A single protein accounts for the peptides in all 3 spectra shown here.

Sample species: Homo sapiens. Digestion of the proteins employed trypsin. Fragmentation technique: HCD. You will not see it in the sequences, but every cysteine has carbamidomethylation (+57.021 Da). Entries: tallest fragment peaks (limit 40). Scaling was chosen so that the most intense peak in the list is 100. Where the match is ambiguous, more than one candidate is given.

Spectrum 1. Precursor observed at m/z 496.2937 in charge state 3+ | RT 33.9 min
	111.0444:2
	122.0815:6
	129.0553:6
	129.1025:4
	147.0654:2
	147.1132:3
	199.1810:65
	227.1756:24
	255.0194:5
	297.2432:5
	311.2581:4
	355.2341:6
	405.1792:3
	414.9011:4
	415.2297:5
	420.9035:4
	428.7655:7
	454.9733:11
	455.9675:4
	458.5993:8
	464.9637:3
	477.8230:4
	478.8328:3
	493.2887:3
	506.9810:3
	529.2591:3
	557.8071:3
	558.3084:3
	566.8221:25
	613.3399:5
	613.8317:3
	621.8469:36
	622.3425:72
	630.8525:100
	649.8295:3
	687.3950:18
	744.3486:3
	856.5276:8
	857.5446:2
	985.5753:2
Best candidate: LIQFEPQKVKEK (0.99)
Peak labels:
147.1132  y(1)
856.5276  y(7)
428.7655  y(7)++
985.5753  y(8)
493.2887  y(8)++
566.8221  y(9)++
630.8525  y(10)++
420.9035  y(10)+++
687.3950  y(11)++
458.5993  y(11)+++
227.1756  b(2)
355.2341  b(3)
129.1025  y(1)-H2O
558.3084  y(9)-NH3++
621.8469  y(10)-H2O++
622.3425  y(10)-NH3++
613.3399  b(5)-H2O
199.1810  a(2)
405.1792  QFE internal

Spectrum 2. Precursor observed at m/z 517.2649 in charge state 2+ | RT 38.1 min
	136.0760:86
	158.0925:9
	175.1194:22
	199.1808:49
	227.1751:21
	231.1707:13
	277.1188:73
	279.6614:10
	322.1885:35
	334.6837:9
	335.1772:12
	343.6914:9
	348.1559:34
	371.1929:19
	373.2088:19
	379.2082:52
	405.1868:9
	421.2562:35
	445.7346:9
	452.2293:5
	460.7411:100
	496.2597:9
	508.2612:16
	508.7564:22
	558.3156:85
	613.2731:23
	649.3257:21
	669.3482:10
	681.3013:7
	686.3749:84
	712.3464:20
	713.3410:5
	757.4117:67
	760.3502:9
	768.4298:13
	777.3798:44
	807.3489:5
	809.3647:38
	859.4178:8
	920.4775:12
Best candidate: (ac)-AYAQHVFR (0.99)
Peak labels:
175.1194  y(1)
322.1885  y(2)
421.2562  y(3)
558.3156  y(4)
279.6614  y(4)++
686.3749  y(5)
343.6914  y(5)++
757.4117  y(6)
379.2082  y(6)++
920.4775  y(7)
460.7411  y(7)++
277.1188  b(2)
348.1559  b(3)
613.2731  b(5)
712.3464  b(6)
859.4178  b(7)
158.0925  y(1)-NH3
669.3482  y(5)-NH3
335.1772  y(5)-NH3++
452.2293  y(7)-NH3++
508.2612  prec-H2O++
508.7564  prec-NH3++
136.0760  imm(Y)

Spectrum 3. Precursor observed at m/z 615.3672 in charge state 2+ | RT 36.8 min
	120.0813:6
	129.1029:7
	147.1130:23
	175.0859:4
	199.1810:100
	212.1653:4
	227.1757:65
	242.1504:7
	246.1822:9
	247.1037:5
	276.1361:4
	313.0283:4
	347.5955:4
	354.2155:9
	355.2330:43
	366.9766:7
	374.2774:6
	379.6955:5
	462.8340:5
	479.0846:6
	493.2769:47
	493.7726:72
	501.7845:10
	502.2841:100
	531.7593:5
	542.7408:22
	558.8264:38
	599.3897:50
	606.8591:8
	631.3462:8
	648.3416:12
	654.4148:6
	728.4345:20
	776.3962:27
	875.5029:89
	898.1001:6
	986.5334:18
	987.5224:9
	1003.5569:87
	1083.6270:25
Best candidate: LIQFEPQKVK (0.99)
Peak labels:
147.1130  y(1)
246.1822  y(2)
374.2774  y(3)
599.3897  y(5)
728.4345  y(6)
875.5029  y(7)
1003.5569  y(8)
502.2841  y(8)++
558.8264  y(9)++
227.1757  b(2)
355.2330  b(3)
631.3462  b(5)
1083.6270  b(9)
129.1029  y(1)-H2O
986.5334  y(8)-NH3
493.2769  y(8)-H2O++
493.7726  y(8)-NH3++
199.1810  a(2)
606.8591  prec-NH3++
242.1504  IQ internal
276.1361  QF internal
354.2155  PQK internal
120.0813  imm(F)

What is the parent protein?
Recoverin (RCVRN, P35243).

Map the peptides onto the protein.
AYAQHVFR (64-71), LIQFEPQKVK (185-194), LIQFEPQKVKEK (185-196).

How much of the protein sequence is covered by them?
20 of 200 residues; coverage 10%.